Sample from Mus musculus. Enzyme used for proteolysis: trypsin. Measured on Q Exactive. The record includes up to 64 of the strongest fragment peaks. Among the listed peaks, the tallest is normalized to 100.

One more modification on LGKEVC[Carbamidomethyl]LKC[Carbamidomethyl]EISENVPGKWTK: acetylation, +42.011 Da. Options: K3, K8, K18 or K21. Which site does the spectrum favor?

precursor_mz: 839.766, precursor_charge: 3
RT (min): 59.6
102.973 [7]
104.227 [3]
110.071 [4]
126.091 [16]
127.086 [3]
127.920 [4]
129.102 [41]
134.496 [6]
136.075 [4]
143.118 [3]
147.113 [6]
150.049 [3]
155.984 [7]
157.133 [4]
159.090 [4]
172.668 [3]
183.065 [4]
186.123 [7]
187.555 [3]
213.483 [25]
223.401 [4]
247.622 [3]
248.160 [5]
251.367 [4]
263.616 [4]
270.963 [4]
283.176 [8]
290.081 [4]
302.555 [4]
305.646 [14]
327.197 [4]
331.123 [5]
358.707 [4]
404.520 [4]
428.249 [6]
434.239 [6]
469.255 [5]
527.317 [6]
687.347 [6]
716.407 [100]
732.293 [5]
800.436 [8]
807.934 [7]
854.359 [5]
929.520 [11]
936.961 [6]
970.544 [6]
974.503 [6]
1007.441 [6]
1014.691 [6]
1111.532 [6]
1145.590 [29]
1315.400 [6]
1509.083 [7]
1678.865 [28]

The site is K8: LGKEVC[Carbamidomethyl]LK[Acetyl]C[Carbamidomethyl]EISENVPGKWTK. There is a fit between b4 at 428.249, b6 at 687.347 and b7 at 800.436 and K8, and none between b4 at 428.249, b6 at 687.347 and b7 at 800.436 and K3. Localization to K8 is in line with y6 at 716.407, y8 at 929.520 and y10 at 1145.590; localization to K18 is not. It is K8, and not K21, that fits y6 at 716.407, y8 at 929.520 and y10 at 1145.590.

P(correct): 99%
Explained peaks:
m/z 126.091: K(ac)-NH3 immonium
m/z 129.102: y1-H2O
m/z 143.118: a2
m/z 147.113: y1
m/z 159.090: W immonium
m/z 186.123: GK internal
m/z 248.160: y2
m/z 283.176: PGK internal
m/z 290.081: C[Carbamidomethyl]E internal
m/z 331.123: SEN internal
m/z 358.707: y6²⁺
m/z 428.249: b4
m/z 434.239: y3
m/z 469.255: PGKW internal
m/z 527.317: b5
m/z 687.347: b6
m/z 716.407: y6
m/z 800.436: b7
m/z 929.520: y8
m/z 970.544: b8
m/z 1145.590: y10